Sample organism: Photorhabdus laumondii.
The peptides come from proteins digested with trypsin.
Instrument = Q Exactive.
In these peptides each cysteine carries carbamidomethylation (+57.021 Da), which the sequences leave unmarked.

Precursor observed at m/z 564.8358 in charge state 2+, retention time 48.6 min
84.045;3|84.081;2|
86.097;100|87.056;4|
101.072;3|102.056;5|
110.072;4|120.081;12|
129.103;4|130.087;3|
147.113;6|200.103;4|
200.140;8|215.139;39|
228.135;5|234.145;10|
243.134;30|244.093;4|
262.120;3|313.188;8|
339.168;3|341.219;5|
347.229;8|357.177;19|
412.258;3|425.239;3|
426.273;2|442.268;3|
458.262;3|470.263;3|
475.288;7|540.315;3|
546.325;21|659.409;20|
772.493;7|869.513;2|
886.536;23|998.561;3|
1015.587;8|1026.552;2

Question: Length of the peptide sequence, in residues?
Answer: It has 10 residues.

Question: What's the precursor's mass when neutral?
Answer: 1127.657 Da; that is (m/z − 1.00728) times 2.

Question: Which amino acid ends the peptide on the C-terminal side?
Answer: K (lysine).

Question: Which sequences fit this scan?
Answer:
1) IENLLAQISK, very strong, 99%

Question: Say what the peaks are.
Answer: y1 147.113, y2 234.145, y3 347.229, y4 475.288, y5 546.325, y6 659.409, y7 772.493, y8 886.536, y9 1015.587, b2 243.134, b3 357.177, b4 470.263, y1-H2O 129.103, y1-NH3 130.087, y4-NH3 458.262, y8-NH3 869.513, y9-NH3 998.561, b3-H2O 339.168, a2 215.139, a4 442.268, internal AQ 200.103, internal NL-CO 200.140, internal NL 228.135, internal EN 244.093, internal LAQ 313.188, internal NLL 341.219, internal NLLA 412.258, internal LLAQ 426.273, E-H2O immonium 84.045, K-NH3 immonium 84.081, L/I immonium 86.097, N immonium 87.056, Q immonium 101.072, E immonium 102.056